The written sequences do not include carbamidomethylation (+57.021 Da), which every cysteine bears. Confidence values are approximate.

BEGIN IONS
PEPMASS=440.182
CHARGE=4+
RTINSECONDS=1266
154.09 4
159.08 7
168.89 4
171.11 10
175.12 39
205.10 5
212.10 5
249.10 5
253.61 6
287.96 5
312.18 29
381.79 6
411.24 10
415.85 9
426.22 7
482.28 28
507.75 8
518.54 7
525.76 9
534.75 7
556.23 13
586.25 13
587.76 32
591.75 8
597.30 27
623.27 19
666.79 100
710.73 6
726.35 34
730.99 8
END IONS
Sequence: FGPNCAHECVCHNR (very likely)
Calculated monoisotopic mass: 1756.6981 Da; Intensity explained: 20%; Bonds covered: 6 of 13; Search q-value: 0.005; Source protein: Platelet endothelial aggregation receptor 1 isoform X1 (LOC106605310, A0A1S3RWT6); Protein positions: 265-278; Protein's organism: Salmo salar; Order taken from the database: F1-G2, P3-C5, H7-V10, H12-N13
Matched peaks: y1+ (175.12), b2+ (205.10), y3+ (426.22), y12+++ (518.54), y8++ (556.23), y4+ (586.25), y9++ (591.75)

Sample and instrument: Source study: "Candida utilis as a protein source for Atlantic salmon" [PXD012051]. The sample under study is from Salmo salar. Experimental condition: material: blood plasma. The digest was prepared with trypsin. Instrument of acquisition: Q Exactive.